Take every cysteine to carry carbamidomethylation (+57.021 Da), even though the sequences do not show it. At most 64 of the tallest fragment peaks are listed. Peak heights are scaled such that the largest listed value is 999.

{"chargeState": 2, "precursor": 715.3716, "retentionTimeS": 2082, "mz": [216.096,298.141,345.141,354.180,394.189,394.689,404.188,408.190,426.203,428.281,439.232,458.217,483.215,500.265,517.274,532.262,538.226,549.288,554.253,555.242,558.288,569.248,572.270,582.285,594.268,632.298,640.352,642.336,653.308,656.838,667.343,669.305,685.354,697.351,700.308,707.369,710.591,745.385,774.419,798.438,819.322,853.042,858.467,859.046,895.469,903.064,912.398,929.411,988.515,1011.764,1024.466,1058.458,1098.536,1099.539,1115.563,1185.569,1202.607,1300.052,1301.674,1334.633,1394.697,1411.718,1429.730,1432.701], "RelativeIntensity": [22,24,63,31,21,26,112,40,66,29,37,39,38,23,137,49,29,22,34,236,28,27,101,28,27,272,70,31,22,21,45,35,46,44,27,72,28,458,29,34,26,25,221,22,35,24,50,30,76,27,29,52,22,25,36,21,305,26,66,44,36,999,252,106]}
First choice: QVSQEIIDLGDGR (prob. 0.99)
Monoisotopic mass: 1428.7209 Da
Explained intensity: 53%
Bonds covered: 8 of 12
Protein: Polyribonucleotide nucleotidyltransferase (pnp, A5FJZ1)
Residues: 4-16
Protein's organism: Flavobacterium johnsoniae
Measured neutral mass: 1428.729 Da
Order not shown by the fragments: Q4-E5, G10-R13
Interpreted peaks:
- y7, 745.385
- y11, 1202.607
- y6, 632.298
- parent, 1429.730
- b5-NH3, 555.242
- y8, 858.467
- y5, 517.274
- y4, 404.188
- b5, 572.270
- y12, 1301.674
- b4-NH3, 426.203
- int. SQE, 345.141
- b6, 685.354
- b6-H2O, 667.343
- y10, 1115.563
- b5-H2O, 554.253
- b7, 798.438
- y12-H2O²⁺, 642.336
- y10²⁺, 558.288
- y10-NH3 iso1, 1099.539
- b3-NH3, 298.141
- y10-H2O²⁺, 549.288
- int. SQ, 216.096
- y10-NH3, 1098.536
- y11-NH3, 1185.569

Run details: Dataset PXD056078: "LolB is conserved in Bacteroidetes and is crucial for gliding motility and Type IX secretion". Material from Flavobacterium johnsoniae was analysed. The peptides come from proteins digested with trypsin. MS instrument: timsTOF Pro.